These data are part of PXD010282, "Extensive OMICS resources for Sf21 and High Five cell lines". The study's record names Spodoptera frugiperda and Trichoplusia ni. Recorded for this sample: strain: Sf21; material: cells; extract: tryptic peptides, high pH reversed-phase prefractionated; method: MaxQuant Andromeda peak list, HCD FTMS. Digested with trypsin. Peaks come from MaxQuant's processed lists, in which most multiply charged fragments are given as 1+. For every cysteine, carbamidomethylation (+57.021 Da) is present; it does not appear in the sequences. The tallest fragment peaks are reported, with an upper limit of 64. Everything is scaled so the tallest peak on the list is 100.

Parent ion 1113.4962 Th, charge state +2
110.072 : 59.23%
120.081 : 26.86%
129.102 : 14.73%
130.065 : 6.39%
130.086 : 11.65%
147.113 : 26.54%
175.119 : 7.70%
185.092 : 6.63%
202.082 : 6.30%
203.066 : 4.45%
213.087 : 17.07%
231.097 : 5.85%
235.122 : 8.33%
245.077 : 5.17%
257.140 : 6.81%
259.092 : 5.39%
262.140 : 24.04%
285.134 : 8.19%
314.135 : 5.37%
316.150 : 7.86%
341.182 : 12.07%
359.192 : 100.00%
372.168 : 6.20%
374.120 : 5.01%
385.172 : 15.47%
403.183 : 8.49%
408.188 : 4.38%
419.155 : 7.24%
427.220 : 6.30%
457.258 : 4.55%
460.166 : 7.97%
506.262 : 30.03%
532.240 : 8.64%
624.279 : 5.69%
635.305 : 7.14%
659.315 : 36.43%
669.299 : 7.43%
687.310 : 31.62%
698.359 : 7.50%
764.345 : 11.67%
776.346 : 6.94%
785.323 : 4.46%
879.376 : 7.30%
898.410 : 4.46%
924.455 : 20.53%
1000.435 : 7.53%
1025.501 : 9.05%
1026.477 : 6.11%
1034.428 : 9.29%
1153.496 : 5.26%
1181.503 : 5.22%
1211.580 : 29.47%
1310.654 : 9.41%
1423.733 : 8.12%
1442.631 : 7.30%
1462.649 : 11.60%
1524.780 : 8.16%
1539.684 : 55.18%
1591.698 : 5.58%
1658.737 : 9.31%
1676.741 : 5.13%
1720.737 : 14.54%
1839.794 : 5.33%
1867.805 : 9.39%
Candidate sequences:
- SDLSFHPSELSFDEEFPDK (firm)
Modified residues: none; Formula: C100H140N22O36; Measured neutral mass: 2224.978 Da; Order not shown by the fragments: S1-D2, S8-E9, L10-F12
Peak assignments: imm. H 110.072; imm. F 120.081; y1-H2O 129.102; y1-NH3 130.086; y1 147.113; int PS 185.092; b2 203.066; int PD 213.087; int EE-CO 231.097; int DE 245.077; int FH-CO 257.140; int EE 259.092; y2 262.140; int FH 285.134; int PSE 314.135; b3 316.150; y3-H2O 341.182; y3 359.192; int SFH 372.168; int DEE 374.120; b4-H2O 385.172; b4 403.183; int PSEL 427.220; y4 506.262; b5-H2O 532.240; y5 635.305; a6 659.315; b6-H2O 669.299; b6 687.310; y6 764.345; y7 879.376; b9 1000.435; y12 1442.631; b13 1462.649; y13 1539.684; b14 1591.698; y14-H2O 1658.737; y14 1676.741; b15 1720.737; b16 1867.805